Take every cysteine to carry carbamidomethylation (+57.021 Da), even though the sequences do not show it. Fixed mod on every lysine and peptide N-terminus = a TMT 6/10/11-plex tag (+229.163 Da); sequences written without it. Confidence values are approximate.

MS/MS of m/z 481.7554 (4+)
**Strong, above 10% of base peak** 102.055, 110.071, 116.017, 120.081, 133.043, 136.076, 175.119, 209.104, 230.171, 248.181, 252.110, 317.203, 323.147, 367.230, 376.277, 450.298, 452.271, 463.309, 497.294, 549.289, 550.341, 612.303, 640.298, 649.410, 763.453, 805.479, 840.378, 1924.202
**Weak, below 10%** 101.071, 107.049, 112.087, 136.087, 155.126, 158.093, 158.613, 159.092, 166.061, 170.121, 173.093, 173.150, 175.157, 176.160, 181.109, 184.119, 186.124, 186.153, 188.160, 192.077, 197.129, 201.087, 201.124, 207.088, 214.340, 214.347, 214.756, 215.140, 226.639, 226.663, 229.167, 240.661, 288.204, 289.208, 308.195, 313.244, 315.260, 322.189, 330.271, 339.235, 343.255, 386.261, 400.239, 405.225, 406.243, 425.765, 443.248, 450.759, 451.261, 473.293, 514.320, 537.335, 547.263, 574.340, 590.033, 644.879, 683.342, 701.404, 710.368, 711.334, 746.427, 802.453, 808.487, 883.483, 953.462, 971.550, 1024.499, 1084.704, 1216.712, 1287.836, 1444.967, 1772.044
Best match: SYCAEIAHNVSSK (prob. 99%)
Modifications: only the fixed ones | Mass error: -0.1 ppm | Species: Homo sapiens | Precursor neutral mass: 1922.992 Da
Identified fragments: immonium E 102.055, immonium H 110.071, immonium C(cam) 133.043, immonium Y 136.076, intact tag 230.171, a1 289.208, b1 317.203, int IAH 322.189, int AHN 323.147, y1 376.277, y6^2 450.759, y6^2 isotope 451.261, a2 452.271, y2 463.309, y3 550.341, a3 612.303, b3 640.298, y4 649.410, a4 683.342, b4 711.334, y5-NH3 746.427, y5 763.453, b5 840.378, y6-NH3 883.483, b6 953.462, y7 971.550, b7 1024.499

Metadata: The sample comes from Homo sapiens. Digestion enzyme: trypsin. The data come from Q Exactive HF-X. The peak lists were processed by MaxQuant, which moves fragments of known charge to their 1+ m/z.